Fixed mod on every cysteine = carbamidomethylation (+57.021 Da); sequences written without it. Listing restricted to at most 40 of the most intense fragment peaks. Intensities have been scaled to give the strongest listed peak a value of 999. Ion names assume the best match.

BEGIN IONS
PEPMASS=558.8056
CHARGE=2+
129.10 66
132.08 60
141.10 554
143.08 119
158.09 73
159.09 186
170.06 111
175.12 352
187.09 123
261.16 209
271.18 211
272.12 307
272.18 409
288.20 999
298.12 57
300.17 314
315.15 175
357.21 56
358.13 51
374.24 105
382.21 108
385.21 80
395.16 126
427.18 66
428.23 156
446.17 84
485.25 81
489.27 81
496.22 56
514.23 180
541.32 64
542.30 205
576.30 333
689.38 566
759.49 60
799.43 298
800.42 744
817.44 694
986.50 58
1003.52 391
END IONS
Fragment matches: 261.16 -> y2, 374.24 -> y3, 489.27 -> y4, 576.30 -> y5, 689.38 -> y6, 817.44 -> y7, 1003.52 -> y8, 300.17 -> b2, 428.23 -> b3, 129.10 -> y1-H2O, 357.21 -> y3-NH3, 799.43 -> y7-H2O, 800.42 -> y7-NH3, 986.50 -> y8-NH3, 272.18 -> a2, 315.15 -> WQ internal, 159.09 -> imm W
Best candidate: IWQLSDINK
Conf.: confident
Not ruled out: none
PTMs: none | Molecular formula: C51H81N13O15 | Matched intensity: 54% | Stretches of unproven order: N8-K9

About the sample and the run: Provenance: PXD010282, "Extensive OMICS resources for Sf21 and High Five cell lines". Species in the dataset: Spodoptera frugiperda and Trichoplusia ni. Recorded for this sample: strain: High Five; material: cells; extract: tryptic peptides, high pH reversed-phase prefractionated; method: MaxQuant Andromeda peak list, HCD FTMS. Proteolysis: trypsin. Charge deconvolution was applied to those fragments whose charge was readable.